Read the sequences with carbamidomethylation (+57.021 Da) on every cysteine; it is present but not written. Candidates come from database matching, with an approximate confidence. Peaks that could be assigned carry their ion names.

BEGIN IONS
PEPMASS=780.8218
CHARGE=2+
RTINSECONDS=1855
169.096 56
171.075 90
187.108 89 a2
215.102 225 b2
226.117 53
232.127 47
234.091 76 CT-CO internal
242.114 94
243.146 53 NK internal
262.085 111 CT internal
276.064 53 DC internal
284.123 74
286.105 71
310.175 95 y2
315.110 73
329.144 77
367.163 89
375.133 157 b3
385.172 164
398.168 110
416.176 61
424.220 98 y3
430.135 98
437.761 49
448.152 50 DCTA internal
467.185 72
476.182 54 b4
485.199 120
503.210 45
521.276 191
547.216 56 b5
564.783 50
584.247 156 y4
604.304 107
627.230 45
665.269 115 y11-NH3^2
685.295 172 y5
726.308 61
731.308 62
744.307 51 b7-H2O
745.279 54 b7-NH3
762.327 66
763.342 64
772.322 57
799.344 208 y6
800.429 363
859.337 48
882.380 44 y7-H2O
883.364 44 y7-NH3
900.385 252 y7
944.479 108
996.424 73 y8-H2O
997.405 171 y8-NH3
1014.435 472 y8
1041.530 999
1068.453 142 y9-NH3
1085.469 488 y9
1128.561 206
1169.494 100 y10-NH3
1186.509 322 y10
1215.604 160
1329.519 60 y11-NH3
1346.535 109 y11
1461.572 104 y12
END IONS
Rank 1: VDCTANTNTCNKY [secure]
PTMs: only the fixed ones
Molecular formula: C61H97N19O25S2
Mass error: -3.5 ppm
Matched intensity: 51%
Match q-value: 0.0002
Order not fixed by the main ion series: K12-Y13

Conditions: Taxonomy: Cricetulus griseus. Experimental condition: strain: CHO-K1 (monoclonal antibody producing); material: cells; medium: SFM-II; treatment: 37 °C (no shift). The protein sample was treated with trypsin for digestion. Recorded with HCD fragmentation (instrument: Orbitrap Eclipse).